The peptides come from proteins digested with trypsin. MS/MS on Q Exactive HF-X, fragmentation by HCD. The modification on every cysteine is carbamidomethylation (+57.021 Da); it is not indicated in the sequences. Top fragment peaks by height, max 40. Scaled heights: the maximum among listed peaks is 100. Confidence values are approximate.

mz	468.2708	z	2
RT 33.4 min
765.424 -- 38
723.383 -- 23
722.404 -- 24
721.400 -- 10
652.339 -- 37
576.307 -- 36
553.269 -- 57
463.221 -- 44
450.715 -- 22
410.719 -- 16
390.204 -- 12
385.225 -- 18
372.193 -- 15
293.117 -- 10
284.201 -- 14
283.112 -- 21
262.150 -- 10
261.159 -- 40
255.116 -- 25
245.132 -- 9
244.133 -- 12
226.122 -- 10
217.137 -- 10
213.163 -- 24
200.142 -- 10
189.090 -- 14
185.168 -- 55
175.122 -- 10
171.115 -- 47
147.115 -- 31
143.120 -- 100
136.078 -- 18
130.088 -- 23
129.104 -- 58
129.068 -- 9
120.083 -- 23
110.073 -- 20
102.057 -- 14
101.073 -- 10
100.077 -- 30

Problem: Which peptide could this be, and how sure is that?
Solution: AVIVYENK - 0.99

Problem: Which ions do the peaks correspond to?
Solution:
mz,ion
147.115,y1
261.159,y2
390.204,y3
553.269,y4
652.339,y5
765.424,y6
171.115,b2
284.201,b3
129.104,y1-H2O
130.088,y1-NH3
244.133,y2-NH3
372.193,y3-H2O
143.120,a2
185.168,internal-VI-CO
213.163,internal-VI
293.117,internal-YE
102.057,imm(E)
136.078,imm(Y)

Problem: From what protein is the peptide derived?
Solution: GNAT family protein (RAK27_13740, A0AAW9K1G6, Carnobacterium maltaromaticum), residues 67 to 74.

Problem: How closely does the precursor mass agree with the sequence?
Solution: m/z (calc) = 468.2635; error = +15.7 ppm.

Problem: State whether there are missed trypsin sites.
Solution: None present.